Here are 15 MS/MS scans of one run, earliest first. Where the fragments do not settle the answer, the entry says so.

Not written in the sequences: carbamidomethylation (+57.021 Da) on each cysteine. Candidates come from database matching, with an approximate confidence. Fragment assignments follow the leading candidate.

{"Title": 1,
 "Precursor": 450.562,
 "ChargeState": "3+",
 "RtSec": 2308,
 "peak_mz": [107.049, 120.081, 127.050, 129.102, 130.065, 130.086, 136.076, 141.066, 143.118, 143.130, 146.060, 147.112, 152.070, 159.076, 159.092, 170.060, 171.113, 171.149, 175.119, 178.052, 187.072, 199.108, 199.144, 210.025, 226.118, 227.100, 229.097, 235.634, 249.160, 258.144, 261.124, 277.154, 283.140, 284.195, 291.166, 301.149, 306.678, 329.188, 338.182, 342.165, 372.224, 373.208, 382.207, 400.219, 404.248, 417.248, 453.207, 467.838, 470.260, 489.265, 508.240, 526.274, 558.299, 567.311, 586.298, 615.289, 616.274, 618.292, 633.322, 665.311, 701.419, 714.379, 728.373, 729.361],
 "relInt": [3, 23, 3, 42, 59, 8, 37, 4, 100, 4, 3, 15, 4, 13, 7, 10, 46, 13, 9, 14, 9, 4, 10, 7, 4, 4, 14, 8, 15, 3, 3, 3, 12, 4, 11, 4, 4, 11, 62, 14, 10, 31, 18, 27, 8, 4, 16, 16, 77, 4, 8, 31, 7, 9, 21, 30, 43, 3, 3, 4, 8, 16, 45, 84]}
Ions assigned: 129.102 is y1-H2O | 130.086 is y1-NH3 | 136.076 is imm Y | 147.112 is y1 | 159.092 is imm W | 235.634 is y4 2+ | 258.144 is y2-H2O | 283.140 is b3-H2O | 301.149 is b3 | 372.224 is a4 | 373.208 is y3 | 382.207 is b4-H2O | 400.219 is b4 | 470.260 is y4 | 618.292 is b5 | 633.322 is y5 | 714.379 is y6-H2O
Assignment: GDKVW(diox)VYPPEK (50%)
Measured neutral mass: 1348.664 Da

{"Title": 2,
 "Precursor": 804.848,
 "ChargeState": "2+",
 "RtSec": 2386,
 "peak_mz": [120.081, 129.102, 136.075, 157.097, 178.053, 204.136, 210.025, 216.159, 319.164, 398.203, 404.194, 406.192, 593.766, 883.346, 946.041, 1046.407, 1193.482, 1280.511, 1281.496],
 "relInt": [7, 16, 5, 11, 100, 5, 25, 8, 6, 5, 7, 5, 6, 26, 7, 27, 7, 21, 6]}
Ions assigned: 120.081 is imm F | 129.102 is a2 | 136.075 is imm Y | 157.097 is b2 | 204.136 is y2 | 319.164 is y3 | 398.203 is b5-H2O | 406.192 is y4 | 883.346 is y8 | 1046.407 is y9 | 1193.482 is y10 | 1280.511 is y11
Assignment: VGATSFYSTCQ(deam)SN(deam)GK (95%)
Monoisotopic mass: 1607.6774 Da
Measured neutral mass: 1607.681 Da
Stretches of unproven order: V1-G2, A3-T4, S8-Q11, G14-K15

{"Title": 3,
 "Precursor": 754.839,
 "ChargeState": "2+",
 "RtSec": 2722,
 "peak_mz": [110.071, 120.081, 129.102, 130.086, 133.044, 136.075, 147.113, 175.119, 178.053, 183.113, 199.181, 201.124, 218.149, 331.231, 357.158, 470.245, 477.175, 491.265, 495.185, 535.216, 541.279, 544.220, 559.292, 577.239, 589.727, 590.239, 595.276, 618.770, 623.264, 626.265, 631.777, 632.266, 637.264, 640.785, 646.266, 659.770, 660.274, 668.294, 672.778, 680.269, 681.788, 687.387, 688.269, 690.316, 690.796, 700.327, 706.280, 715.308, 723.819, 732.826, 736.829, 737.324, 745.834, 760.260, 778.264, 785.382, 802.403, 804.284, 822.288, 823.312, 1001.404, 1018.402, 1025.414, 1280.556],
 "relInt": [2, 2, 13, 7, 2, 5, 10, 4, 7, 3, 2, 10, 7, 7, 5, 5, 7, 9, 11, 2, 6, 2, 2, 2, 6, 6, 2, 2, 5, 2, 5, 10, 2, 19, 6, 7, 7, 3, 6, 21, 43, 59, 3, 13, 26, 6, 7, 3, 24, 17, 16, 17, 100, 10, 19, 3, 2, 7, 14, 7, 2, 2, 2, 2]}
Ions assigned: none
Assignment: none found
Measured neutral mass: 1507.663 Da

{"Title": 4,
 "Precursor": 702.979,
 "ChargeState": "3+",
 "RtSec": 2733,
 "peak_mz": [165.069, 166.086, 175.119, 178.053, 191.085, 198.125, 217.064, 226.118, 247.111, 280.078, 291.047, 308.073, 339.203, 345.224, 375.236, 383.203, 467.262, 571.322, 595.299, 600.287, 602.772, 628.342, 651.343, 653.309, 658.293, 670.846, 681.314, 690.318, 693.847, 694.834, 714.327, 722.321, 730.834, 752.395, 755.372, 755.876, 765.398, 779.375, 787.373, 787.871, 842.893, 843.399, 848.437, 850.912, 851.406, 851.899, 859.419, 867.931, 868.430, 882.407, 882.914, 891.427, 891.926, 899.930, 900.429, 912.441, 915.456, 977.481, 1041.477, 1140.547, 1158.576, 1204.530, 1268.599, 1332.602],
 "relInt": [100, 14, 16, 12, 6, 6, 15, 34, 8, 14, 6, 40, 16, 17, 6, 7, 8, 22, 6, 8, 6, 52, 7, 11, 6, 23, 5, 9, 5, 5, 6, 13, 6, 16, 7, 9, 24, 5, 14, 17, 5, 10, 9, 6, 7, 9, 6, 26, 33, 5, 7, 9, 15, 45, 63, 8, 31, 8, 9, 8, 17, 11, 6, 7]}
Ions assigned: 787.373 is y13 2+ | 787.871 is y13 2+ M+1 | 842.893 is y14-H2O 2+ | 843.399 is y14-H2O 2+ M+1 | 851.899 is y14 2+
Assignment: ICEEYITGKFDPQDM(ox)DK at M+2 (45%)
Measured neutral mass: 2105.915 Da (M+2 peak)

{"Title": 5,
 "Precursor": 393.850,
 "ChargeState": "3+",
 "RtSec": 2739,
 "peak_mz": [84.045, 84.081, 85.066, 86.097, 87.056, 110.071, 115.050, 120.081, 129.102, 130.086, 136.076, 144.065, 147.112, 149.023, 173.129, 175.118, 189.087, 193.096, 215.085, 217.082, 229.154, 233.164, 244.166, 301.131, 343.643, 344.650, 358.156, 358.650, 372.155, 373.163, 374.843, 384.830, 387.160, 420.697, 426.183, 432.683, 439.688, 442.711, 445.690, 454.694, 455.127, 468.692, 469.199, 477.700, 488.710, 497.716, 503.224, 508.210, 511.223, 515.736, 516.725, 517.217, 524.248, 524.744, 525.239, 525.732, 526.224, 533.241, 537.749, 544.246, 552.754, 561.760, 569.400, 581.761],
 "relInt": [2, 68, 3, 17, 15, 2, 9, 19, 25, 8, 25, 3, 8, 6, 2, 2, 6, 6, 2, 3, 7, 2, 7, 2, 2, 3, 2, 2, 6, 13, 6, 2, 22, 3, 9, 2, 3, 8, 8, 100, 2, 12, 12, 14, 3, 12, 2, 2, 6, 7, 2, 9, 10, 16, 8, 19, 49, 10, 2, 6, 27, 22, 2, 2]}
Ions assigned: none
Assignment: no confident match
Measured neutral mass: 1178.528 Da

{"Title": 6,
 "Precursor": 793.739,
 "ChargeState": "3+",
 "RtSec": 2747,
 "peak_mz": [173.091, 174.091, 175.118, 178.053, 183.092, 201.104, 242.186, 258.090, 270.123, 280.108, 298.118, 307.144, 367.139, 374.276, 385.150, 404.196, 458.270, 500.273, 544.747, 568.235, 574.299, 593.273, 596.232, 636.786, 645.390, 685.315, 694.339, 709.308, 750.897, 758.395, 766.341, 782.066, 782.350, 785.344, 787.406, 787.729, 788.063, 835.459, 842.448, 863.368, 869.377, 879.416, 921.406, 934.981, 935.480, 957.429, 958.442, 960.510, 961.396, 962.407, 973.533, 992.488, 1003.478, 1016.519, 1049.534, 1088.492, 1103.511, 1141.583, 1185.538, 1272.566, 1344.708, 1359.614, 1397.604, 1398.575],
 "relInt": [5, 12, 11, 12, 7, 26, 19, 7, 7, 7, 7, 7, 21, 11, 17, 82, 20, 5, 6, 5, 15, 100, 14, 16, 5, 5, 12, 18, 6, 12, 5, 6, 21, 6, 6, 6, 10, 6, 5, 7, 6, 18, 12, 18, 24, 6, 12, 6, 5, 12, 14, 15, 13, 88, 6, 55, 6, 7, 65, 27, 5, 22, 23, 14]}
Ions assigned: 173.091 is a2 | 374.276 is y3 | 568.235 is a5 | 596.232 is b5 | 645.390 is y6 | 694.339 is y13 2+ | 709.308 is b6 | 750.897 is y14 2+ | 766.341 is b7 | 787.729 is precursor-H2O 3+ | 788.063 is precursor-NH3 3+ | 879.416 is b8 | 992.488 is b9 | 1003.478 is b19 2+ | 1016.519 is y19-H2O 2+ | 1049.534 is b10
Assignment: AEEEHLGILGPQLHADVGDKVK and an aluminium ion in place of three protons (+23.958 Da), position not fixed by the fragments (40%)
Measured neutral mass: 2378.195 Da

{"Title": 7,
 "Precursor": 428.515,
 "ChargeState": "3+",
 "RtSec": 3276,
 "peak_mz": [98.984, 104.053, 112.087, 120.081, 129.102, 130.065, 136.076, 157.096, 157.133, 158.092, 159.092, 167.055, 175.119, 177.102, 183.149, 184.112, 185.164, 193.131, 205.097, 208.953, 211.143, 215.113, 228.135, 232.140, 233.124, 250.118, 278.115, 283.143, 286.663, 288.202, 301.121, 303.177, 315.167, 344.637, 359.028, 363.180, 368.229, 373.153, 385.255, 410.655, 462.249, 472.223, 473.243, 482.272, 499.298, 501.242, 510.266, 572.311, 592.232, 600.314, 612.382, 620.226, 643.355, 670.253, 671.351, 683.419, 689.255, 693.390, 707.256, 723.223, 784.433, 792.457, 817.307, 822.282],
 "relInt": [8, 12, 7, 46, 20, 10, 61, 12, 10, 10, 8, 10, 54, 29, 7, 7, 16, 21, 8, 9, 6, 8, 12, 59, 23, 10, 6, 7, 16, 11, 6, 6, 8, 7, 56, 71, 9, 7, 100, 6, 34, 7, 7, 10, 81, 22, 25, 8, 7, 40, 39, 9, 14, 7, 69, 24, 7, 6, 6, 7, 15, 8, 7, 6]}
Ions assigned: 104.053 is imm M | 112.087 is imm R-NH3 | 120.081 is imm F | 129.102 is a2 | 136.076 is imm Y | 157.096 is b2 | 158.092 is y1-NH3 | 175.119 is y1 | 215.113 is y2-NH3 | 232.140 is y2 | 301.121 is y5 2+ | 344.637 is y6 2+ | 363.180 is y3 | 462.249 is y4 | 670.253 is y6-H2O | 817.307 is y7 | 822.282 is b7
Assignment: VGFYESDVMGR with an aluminium ion in place of three protons (+23.958 Da); the site is not settled (90%)
Measured neutral mass: 1282.523 Da

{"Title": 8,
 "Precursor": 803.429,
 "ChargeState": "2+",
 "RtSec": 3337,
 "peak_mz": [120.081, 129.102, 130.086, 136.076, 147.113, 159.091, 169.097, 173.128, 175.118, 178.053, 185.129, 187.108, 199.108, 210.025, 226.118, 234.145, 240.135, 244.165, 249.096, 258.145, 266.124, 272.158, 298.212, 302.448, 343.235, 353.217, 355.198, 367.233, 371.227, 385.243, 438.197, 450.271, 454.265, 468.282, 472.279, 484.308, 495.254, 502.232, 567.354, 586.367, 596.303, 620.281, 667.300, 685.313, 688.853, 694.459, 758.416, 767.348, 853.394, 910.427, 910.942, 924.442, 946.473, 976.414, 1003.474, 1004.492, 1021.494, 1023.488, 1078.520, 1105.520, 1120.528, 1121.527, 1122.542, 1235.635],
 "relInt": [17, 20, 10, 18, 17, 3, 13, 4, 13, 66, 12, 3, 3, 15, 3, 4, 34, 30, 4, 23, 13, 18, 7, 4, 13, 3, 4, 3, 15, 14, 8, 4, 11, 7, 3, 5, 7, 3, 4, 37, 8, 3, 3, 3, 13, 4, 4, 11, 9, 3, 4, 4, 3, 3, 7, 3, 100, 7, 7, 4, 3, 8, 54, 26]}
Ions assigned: 129.102 is y1-H2O | 130.086 is y1-NH3 | 147.113 is y1 | 159.091 is imm W | 169.097 is b2-H2O | 185.129 is internal AL | 187.108 is b2 | 199.108 is internal TP | 240.135 is b3-H2O | 258.145 is b3 | 272.158 is internal SAL | 298.212 is internal ALL | 343.235 is a4 | 353.217 is b4-H2O | 371.227 is b4 | 385.243 is internal SALL | 484.308 is b5 | 495.254 is y4 | 567.354 is b6-H2O | 596.303 is y5 | 924.442 is y8 | 1021.494 is y9 | 1105.520 is y10-NH3 | 1122.542 is y10 | 1235.635 is y11
Assignment: VSALLTPAEQTGTW(kyn)K (65%)
Measured neutral mass: 1604.843 Da

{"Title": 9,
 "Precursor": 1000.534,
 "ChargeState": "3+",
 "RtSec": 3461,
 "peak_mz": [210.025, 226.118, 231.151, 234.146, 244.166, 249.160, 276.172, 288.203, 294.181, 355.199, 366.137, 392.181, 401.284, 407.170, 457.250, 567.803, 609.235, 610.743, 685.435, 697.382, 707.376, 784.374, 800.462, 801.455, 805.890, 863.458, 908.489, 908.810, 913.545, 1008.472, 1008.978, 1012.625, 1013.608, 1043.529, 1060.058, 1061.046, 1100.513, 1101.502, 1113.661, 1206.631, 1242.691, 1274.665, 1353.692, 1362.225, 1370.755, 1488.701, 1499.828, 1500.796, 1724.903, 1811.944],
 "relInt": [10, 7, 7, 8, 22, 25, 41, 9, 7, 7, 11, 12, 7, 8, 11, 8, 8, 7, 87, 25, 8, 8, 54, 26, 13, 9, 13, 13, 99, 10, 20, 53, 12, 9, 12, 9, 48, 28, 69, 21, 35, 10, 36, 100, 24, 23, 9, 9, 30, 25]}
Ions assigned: 276.172 is b2 | 288.203 is y2 | 294.181 is b5 2+ | 401.284 is y3 | 457.250 is b4-NH3 | 685.435 is y6 | 800.462 is y7 | 913.545 is y8 | 1012.625 is y9 | 1043.529 is b18 2+ | 1113.661 is y10 | 1206.631 is y21 2+ | 1242.691 is y11 | 1274.665 is b11 | 1353.692 is b12-H2O | 1362.225 is y24 2+ | 1370.755 is y12 | 1500.796 is b13 | 1724.903 is y15 | 1811.944 is y16
Assignment: FKPTLSQ(deam)QQKSPEQQETVLDGNLIIR at M+1 (85%); else FKPTLSQQQKSPEQ(deam)QETVLDGNLIIR at M+1 (5%)
Monoisotopic mass: 2997.5771 Da
Measured neutral mass: 2998.580 Da (M+1 peak)
Stretches of unproven order: F1-K2, P3-L5, S6-K10, P12-E13, G21-L23, I25-R26

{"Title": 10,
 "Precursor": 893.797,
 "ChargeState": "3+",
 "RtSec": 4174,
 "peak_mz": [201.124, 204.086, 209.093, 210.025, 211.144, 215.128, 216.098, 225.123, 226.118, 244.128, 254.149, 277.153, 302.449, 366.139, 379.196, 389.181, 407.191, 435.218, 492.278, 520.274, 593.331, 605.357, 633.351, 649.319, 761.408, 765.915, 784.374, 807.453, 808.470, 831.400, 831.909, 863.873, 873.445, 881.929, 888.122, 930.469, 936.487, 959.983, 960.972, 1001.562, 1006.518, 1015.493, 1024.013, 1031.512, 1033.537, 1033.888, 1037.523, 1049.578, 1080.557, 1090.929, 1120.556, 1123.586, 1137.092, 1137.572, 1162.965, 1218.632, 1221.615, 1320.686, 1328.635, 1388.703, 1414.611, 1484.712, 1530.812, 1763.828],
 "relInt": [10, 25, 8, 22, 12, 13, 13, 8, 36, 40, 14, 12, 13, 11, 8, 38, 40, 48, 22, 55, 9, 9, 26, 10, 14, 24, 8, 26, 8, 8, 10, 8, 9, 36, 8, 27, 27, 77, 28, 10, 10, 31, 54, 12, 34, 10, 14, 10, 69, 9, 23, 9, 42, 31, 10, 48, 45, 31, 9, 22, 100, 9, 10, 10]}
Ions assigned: 201.124 is internal VT | 226.118 is b2-H2O | 244.128 is b2 | 254.149 is internal PGV | 277.153 is internal YI | 379.196 is a3 | 389.181 is b3-H2O | 407.191 is b3 | 435.218 is y4 | 492.278 is a4 | 520.274 is b4 | 633.351 is b5 | 761.408 is b6 | 831.400 is y15 2+ | 831.909 is y15 2+ M+1 | 881.929 is y16 2+ | 888.122 is precursor-NH3 3+ | 959.983 is y18 2+ | 1001.562 is y9 | 1015.493 is y19-NH3 2+ | 1024.013 is y19 2+ | 1080.557 is y20 2+ | 1137.092 is y21 2+ | 1218.632 is y22 2+ | 1388.703 is y13
Assignment: DKYILQGVTSWGLGCARPNKPGVY (90%)
Monoisotopic mass: 2678.3639 Da
Measured neutral mass: 2678.369 Da
Stretches of unproven order: D1-K2, G7-V8, S10-W11, G12-C15, A16-K20, P21-Y24

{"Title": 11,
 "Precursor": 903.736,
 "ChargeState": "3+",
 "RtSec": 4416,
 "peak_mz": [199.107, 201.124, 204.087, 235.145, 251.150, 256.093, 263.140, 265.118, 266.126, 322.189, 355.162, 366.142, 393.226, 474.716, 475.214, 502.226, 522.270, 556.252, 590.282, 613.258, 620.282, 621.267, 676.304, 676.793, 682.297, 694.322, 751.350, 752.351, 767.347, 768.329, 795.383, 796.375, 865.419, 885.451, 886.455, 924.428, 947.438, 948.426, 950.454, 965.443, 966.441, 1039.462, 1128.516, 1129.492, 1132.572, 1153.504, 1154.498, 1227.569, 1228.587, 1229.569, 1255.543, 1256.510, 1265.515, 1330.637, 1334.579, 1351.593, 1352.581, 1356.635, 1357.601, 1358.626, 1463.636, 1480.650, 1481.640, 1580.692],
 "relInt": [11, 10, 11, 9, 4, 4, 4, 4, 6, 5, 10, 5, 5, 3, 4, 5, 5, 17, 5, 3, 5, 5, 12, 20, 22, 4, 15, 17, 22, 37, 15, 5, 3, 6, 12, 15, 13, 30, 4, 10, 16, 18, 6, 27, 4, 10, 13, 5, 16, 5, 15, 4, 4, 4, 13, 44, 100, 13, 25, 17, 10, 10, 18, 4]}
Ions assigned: 199.107 is internal PT | 235.145 is internal YV-CO | 263.140 is internal YV | 265.118 is internal TY | 266.126 is b2 | 322.189 is y2 | 355.162 is internal PQE | 393.226 is y3 | 474.716 is b8-NH3 2+ | 475.214 is b8-NH3 2+ M+1 | 522.270 is y4 | 556.252 is b9-NH3 2+ | 590.282 is internal PTYVE | 620.282 is b5 | 676.793 is y11 2+ | 682.297 is y5 | 767.347 is b6 | 795.383 is y6 | 924.428 is y7 | 947.438 is b8-H2O | 948.426 is b8-NH3 | 965.443 is b8 | 966.441 is b8 M+1 | 1039.462 is y8 | 1128.516 is b9 | 1154.498 is y9 | 1227.569 is b10 | 1255.543 is y10 | 1334.579 is y11-H2O | 1352.581 is y11 | 1356.635 is b11 | 1463.636 is y12-H2O | 1481.640 is y12 | 1580.692 is y13
Assignment: HQPQEFPTYVEPTN(deam)DEICEAFR at M+1 (90%)
Monoisotopic mass: 2707.1860 Da
Measured neutral mass: 2708.186 Da (M+1 peak)
Stretches of unproven order: H1-Q2, P3-E5, P7-T8, F21-R22

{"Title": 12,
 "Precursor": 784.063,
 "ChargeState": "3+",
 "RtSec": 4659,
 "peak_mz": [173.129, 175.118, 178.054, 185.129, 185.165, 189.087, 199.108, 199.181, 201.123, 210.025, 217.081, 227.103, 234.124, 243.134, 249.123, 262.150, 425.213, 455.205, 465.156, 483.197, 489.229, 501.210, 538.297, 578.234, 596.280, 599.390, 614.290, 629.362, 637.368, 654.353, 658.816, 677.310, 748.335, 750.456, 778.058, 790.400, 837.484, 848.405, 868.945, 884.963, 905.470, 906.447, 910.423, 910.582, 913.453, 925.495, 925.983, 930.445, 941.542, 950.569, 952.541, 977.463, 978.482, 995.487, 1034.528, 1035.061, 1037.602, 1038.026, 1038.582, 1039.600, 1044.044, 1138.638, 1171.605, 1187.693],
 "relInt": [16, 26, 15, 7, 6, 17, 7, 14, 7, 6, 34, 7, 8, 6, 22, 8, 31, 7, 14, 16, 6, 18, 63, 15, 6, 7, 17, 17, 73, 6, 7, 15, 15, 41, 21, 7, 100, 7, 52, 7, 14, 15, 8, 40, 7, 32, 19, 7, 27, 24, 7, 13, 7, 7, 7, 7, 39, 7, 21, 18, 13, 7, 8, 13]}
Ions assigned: 173.129 is internal SL-CO | 175.118 is y1 | 189.087 is internal TS | 201.123 is internal SL | 249.123 is a2 | 262.150 is y2 | 425.213 is y3 | 483.197 is b4-H2O | 501.210 is b4 | 538.297 is y4 | 596.280 is b5-H2O | 614.290 is b5 | 637.368 is y5 | 748.335 is b13-H2O 2+ | 750.456 is y6 | 778.058 is precursor-H2O 3+ | 837.484 is y7 | 848.405 is b15-H2O 2+ | 868.945 is y15 2+ | 925.495 is y16 2+ | 950.569 is y8 | 1037.602 is y9 | 1138.638 is y10
Assignment: EFSHLGKEDFTSLSLVLYSR and a sodium ion in place of a proton (+21.982 Da), position not fixed by the fragments (90%)
Measured neutral mass: 2349.167 Da

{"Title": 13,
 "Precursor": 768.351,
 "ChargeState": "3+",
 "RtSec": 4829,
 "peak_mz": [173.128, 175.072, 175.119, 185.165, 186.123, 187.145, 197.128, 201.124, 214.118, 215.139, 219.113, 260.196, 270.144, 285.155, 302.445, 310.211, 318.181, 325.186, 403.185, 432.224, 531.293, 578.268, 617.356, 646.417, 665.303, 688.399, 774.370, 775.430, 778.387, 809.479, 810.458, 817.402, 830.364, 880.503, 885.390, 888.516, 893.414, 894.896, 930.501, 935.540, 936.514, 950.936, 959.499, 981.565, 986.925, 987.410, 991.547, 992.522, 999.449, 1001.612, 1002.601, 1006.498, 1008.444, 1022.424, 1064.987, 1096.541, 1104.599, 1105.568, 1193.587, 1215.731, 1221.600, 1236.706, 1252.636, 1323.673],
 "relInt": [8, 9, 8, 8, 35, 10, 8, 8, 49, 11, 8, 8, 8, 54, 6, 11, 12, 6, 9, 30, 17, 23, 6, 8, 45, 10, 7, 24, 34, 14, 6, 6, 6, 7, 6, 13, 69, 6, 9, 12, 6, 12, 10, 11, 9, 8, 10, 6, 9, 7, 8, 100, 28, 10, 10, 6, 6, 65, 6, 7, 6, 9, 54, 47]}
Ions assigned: none
Assignment: unknown
Measured neutral mass: 2302.031 Da

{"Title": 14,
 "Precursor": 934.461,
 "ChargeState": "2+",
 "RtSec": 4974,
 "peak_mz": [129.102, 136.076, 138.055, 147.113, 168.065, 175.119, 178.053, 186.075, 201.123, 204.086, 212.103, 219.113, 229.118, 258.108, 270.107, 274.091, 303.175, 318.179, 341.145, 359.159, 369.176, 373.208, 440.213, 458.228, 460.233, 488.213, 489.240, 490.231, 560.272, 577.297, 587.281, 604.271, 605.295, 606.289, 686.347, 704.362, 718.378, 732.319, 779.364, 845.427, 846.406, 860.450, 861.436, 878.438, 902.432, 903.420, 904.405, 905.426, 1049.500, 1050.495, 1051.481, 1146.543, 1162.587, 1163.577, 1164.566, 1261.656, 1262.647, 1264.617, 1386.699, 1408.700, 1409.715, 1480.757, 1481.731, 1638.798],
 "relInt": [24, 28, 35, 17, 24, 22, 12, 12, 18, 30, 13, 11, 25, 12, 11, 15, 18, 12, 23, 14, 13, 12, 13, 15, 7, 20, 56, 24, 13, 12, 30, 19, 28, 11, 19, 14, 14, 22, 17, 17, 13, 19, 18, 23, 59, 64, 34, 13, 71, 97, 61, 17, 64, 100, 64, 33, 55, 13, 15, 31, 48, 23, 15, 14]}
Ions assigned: 175.119 is y1 | 201.123 is a2 | 219.113 is internal AF | 229.118 is b2 | 258.108 is internal EQ | 303.175 is y2 | 359.159 is internal EGTA | 369.176 is b4-H2O | 440.213 is b5-H2O | 458.228 is b5 | 489.240 is y4 | 577.297 is a6 | 587.281 is b6-H2O | 604.271 is y5 | 605.295 is b6 | 686.347 is b7-H2O | 704.362 is b7 | 846.406 is y7 | 903.420 is y8 | 1050.495 is y9 | 1146.543 is y10-NH3 | 1163.577 is y10 | 1262.647 is y11 | 1409.715 is y12 | 1480.757 is y13 | 1638.798 is y15
Assignment: VEGTAFVIFGIQ(deam)DGEQR at M+1 (90%)
Monoisotopic mass: 1865.9159 Da
Measured neutral mass: 1866.907 Da (M+1 peak)
Stretches of unproven order: V1-E2, G3-T4, I11-Q12, G14-E15

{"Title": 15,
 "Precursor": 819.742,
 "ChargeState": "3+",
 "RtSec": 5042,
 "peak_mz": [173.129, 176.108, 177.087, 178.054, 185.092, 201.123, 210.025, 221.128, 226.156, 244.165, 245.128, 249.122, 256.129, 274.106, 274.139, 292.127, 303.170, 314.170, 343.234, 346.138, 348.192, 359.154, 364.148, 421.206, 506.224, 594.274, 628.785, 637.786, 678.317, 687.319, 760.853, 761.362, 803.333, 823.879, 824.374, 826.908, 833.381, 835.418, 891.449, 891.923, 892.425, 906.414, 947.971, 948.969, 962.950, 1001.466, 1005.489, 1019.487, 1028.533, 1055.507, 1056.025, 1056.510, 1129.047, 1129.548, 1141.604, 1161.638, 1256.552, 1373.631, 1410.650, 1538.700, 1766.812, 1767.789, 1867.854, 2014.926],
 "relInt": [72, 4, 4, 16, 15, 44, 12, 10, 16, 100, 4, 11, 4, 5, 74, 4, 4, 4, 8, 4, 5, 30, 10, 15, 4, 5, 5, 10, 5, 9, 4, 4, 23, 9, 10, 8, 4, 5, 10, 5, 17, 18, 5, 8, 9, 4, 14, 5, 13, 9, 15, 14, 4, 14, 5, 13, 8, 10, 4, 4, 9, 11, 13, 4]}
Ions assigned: 173.129 is a2 | 201.123 is b2 | 226.156 is y2-H2O | 244.165 is y2 | 314.170 is internal LEA | 343.234 is y3 | 346.138 is internal FTD(-h2o) | 348.192 is b3 | 826.908 is y15-NH3 2+ | 835.418 is y15 2+ | 947.971 is y17-NH3 2+ | 1028.533 is y9 | 1055.507 is y19 2+ | 1129.047 is y20 2+ | 1141.604 is y10
Assignment: SLFTD(-h2o)LEAENDVLHCVAFAVPK (20%); else SLFT(-h2o)DLEAENDVLHCVAFAVPK (10%); else SLFTDLE(-h2o)AENDVLHCVAFAVPK (5%)
Measured neutral mass: 2456.204 Da

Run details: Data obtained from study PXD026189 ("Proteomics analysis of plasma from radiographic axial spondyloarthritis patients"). The sample was prepared from Homo sapiens. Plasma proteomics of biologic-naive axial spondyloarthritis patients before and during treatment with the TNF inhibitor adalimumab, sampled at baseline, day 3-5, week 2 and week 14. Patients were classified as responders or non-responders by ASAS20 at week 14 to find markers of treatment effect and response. The digest was prepared with trypsin. Recorded on Q Exactive HF.